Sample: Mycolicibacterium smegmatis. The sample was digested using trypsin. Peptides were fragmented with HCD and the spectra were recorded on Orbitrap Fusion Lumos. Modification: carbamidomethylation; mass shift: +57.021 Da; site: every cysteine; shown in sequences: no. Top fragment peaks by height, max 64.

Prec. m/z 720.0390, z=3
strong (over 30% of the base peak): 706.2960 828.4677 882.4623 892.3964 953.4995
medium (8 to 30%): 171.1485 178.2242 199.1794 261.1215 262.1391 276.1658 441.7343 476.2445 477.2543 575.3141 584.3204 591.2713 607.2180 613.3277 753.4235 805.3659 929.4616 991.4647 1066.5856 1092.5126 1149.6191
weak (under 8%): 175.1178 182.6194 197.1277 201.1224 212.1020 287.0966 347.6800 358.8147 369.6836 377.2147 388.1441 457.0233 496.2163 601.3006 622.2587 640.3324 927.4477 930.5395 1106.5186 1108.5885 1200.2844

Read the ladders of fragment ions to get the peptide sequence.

The precursor at m/z 720.0390, charge 3+, has a neutral mass of 2157.095 Da.

With water plus a proton (19.018) as the starting point, the y ladder from the C-terminus reads:
y1 175.1178: +156.1000 = R
y2 276.1658: +101.0480 = T
y4 476.2445: +200.0787 = a gap that fits A + E (order open)
y5 591.2713: +115.0268 = D
y6 706.2960: +115.0247 = D
y7 805.3659: +99.0699 = V
y8 892.3964: +87.0305 = S
y9 991.4647: +99.0683 = V
y10 1092.5126: +101.0479 = T
Difference between MH+ and the last y ion: 1065.59 = an unresolved gap

b series from the N-terminal end, starting value H+ (1.007):
b 640.3324: +639.3251 = an unresolved gap
b 753.4235: +113.0911 = L/I
b 882.4623: +129.0388 = E
b 953.4995: +71.0372 = A
b 1066.5856: +113.0861 = L/I

Reading, N- to C-terminus: (639.3251 Da)LEALTVSVDD(200.0787 Da)TR (unresolved stretches are given as masses). L is written for L/I.

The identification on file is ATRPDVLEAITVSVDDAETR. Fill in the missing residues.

The gap of 639.3251 is ATRPDV, calculated 639.334.
The gap of 200.0787 is AE, calculated 200.080.
Whole peptide: calculated 2157.091 Da, measured 2157.095.

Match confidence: confident, 99%
Fragment ions: 175.1178 y1; 201.1224 int. TV; 276.1658 y2; 377.2147 b7++; 441.7343 b8++; 476.2445 y4; 477.2543 b9++; 575.3141 b11-H2O++; 584.3204 b11++; 591.2713 y5; 640.3324 b6; 706.2960 y6; 753.4235 b7; 805.3659 y7; 882.4623 b8; 892.3964 y8; 953.4995 b9; 991.4647 y9; 1066.5856 b10; 1092.5126 y10; 1149.6191 b11-H2O